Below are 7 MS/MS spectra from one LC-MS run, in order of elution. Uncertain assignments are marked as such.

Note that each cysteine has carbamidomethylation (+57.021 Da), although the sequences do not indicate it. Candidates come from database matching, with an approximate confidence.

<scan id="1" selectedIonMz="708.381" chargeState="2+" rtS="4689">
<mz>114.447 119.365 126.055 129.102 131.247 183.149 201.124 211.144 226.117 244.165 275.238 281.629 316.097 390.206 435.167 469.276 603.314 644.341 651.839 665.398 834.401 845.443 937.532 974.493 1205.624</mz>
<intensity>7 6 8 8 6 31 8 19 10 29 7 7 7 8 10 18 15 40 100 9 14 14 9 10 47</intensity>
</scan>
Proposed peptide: IPPEEGQPVPQPK (highly likely, 90%)
Monoisotopic mass: 1414.7456 Da | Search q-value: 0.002 | Order not shown by the fragments: P3-Q7, P8-V9, P10-Q11, P12-K13
Ion assignments:
y2+ 244.165
y4+ 469.276
y6+ 665.398
y11+ 1205.624
y11++ 603.314
y12++ 651.839
b2+ 211.144
y1-H2O+ 129.102
a2+ 183.149
int. QP 226.117

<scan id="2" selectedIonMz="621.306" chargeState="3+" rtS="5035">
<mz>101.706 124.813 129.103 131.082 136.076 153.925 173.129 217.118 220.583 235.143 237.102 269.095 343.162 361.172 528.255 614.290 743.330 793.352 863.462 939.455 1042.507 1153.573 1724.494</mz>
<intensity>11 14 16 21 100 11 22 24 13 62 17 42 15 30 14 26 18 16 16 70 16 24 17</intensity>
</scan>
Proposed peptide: VYDSATATLPVESNHEK picked at isotope +1 (highly likely, 90%)
Monoisotopic mass: 1859.8901 Da | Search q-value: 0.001 | Order not shown by the fragments: V1-A7, T8-L9, P10-V11, S13-K17
Ion assignments:
y5+ 614.290
y6+ 743.330
y8+ 939.455
y10+ 1153.573
y1-H2O+ 129.103
a2+ 235.143
immonium Y 136.076

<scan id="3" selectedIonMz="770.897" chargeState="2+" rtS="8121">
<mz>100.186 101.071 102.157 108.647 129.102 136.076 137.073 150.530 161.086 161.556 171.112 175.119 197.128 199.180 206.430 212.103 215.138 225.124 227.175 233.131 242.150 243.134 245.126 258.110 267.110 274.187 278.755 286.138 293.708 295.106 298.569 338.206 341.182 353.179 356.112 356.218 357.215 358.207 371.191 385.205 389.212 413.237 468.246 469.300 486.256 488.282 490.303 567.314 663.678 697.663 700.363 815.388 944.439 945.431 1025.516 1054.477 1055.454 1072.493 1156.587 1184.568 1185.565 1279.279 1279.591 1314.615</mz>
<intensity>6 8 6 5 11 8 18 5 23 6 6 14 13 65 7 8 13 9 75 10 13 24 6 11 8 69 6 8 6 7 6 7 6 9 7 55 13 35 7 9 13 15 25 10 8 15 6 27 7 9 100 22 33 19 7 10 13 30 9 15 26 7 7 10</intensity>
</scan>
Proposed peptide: LLELQEDPDVDVR (almost certain, 99%)
Monoisotopic mass: 1539.7781 Da | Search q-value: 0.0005 | Specificity: one end was not made by the enzyme | Order not shown by the fragments: P8-D9
Ion assignments:
y1+ 175.119
y2+ 274.187
y3+ 389.212
y4+ 488.282
y6+ 700.363
y7+ 815.388
y8+ 944.439
y9+ 1072.493
y10+ 1185.565
y11+ 1314.615
b2+ 227.175
b3+ 356.218
b4+ 469.300
y9-H2O+ 1054.477
y9-NH3+ 1055.454
b3-H2O+ 338.206
a2+ 199.180
int. LE-CO 215.138
int. LE-H2O 225.124
int. LQ 242.150
int. LE 243.134
int. QE 258.110
int. ELQ-H2O 353.179
int. ELQ 371.191
immonium Q 101.071

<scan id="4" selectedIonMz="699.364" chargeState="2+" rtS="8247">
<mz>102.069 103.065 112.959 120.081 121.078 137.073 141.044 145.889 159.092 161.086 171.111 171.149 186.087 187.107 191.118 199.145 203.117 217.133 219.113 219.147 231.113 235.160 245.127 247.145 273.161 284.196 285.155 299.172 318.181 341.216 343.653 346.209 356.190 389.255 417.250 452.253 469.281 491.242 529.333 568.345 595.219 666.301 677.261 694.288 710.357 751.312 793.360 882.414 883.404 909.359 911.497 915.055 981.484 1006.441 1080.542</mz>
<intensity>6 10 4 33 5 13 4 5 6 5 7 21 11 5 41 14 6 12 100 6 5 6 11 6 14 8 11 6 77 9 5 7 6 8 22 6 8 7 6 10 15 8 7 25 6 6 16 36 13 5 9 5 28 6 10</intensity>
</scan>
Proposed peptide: AFVVVGDNNGHVGL (highly likely, 85%); none of these (less likely, 15%)
Monoisotopic mass: 1396.7099 Da | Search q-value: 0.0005 | Specificity: one end was not made by the enzyme | Order not shown by the fragments: A1-F2, G6-D7, N8-L14
Ion assignments:
y7+ 710.357
y9+ 882.414
y10+ 981.484
y10++ 491.242
y11+ 1080.542
b2+ 219.113
b3+ 318.181
b4+ 417.250
y2-H2O+ 171.111
a2+ 191.118
a4+ 389.255
int. VV-CO 171.149
int. VV 199.145
int. FV 247.145
immonium F 120.081

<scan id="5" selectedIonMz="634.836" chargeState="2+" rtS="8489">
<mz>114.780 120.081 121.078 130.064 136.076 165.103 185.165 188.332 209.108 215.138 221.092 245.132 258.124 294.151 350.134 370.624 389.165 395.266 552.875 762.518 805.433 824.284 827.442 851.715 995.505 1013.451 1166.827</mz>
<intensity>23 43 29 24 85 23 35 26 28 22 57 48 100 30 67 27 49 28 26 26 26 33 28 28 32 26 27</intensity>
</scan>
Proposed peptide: YGEIIDAVIM(+15.99)K picked at isotope +1 (about even, 45%); none of these (about even, 55%)
Ion assignments:
y2+ 294.151
y7+ 805.433
b2+ 221.092
b3+ 350.134
immonium Y 136.076

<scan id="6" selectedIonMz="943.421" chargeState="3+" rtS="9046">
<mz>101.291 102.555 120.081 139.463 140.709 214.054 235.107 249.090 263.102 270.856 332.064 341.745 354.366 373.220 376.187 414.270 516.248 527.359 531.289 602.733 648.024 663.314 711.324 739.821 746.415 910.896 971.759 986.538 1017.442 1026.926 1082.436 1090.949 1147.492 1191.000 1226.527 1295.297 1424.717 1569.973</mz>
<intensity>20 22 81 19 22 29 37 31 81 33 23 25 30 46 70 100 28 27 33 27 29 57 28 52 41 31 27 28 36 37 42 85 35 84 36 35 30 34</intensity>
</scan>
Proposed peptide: FDLASLEEDSIEDEEDDESKGTPTR picked at isotope +1 (highly likely, 90%)
Monoisotopic mass: 2826.2203 Da | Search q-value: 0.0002 | Order not shown by the fragments: F1-D2, E7-E12, D13-E18, S19-K20, G21-T22, P23-R25
Ion assignments:
y3+ 373.220
y5+ 531.289
y7+ 746.415
y13++ 739.821
y19++ 1090.949
y20++ 1147.492
y21++ 1191.000
y22++ 1226.527
b2+ 263.102
b3+ 376.187
y19-NH3++ 1082.436
b5-H2O+ 516.248
a2+ 235.107
immonium F 120.081

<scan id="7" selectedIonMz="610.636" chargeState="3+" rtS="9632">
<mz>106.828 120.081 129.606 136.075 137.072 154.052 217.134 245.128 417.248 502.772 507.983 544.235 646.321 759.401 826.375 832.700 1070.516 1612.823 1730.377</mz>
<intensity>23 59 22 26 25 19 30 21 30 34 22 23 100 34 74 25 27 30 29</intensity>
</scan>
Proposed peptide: SHPEDFLPFIGGDLER picked at isotope +1 (highly likely, 90%)
Monoisotopic mass: 1827.8792 Da | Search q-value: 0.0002 | Order not shown by the fragments: S1-L7, P8-F9, G11-D13, L14-R16
Ion assignments:
y3+ 417.248
y6+ 646.321
y7+ 759.401
b7+ 826.375
b9+ 1070.516
int. PF-CO 217.134
int. PF 245.128
immonium F 120.081

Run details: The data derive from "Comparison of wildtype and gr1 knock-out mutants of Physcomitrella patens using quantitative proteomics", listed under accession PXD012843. The sample analysed here came from Physcomitrium patens. Digested with trypsin. Mass spectrometer: Q Exactive. Fragmentation method: HCD.